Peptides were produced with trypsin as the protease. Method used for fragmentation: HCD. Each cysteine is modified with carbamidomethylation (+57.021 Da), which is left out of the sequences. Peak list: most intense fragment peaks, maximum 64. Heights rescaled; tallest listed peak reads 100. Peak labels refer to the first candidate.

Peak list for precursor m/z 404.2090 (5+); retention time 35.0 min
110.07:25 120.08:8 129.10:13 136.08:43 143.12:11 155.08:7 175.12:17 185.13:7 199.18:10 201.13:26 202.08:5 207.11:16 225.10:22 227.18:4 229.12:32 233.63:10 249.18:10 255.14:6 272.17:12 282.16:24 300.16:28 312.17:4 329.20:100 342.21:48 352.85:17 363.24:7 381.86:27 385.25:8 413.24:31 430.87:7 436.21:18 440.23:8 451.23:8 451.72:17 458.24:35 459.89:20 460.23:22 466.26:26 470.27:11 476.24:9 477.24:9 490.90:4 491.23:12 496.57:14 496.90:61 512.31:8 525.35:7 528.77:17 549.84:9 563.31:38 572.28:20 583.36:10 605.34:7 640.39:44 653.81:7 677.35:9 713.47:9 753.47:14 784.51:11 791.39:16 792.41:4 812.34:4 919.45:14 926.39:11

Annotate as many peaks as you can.
110.07 Imm-H
136.08 Imm-Y
155.08 GP internal
175.12 y1
185.13 LA internal
201.13 a2
225.10 SH internal
229.12 b2
233.63 y4++
272.17 y2
282.16 y5++
300.16 DLA internal
312.17 y3-NH3
329.20 y3
342.21 b3
352.85 y9+++
381.86 y10+++
385.25 a4
413.24 b4
436.21 y11+++
451.72 y8-NH3++
459.89 y12+++
460.23 y8++
466.26 y4
512.31 b5
528.77 y9++
563.31 y5
572.28 y10++
653.81 y11++
677.35 y6
791.39 y7
919.45 y8

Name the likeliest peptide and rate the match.
LDLAVQAYSHQNNPHGPR [99%]

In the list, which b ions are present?
b2, b3, b4 and b5.

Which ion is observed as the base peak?
m/z 329.20 = y3; the last 3 residues (GPR), charge 1+.

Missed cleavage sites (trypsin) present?
Missed sites: 0.

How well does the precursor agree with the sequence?
With a calculated m/z of 404.2058, the error comes to +7.9 ppm.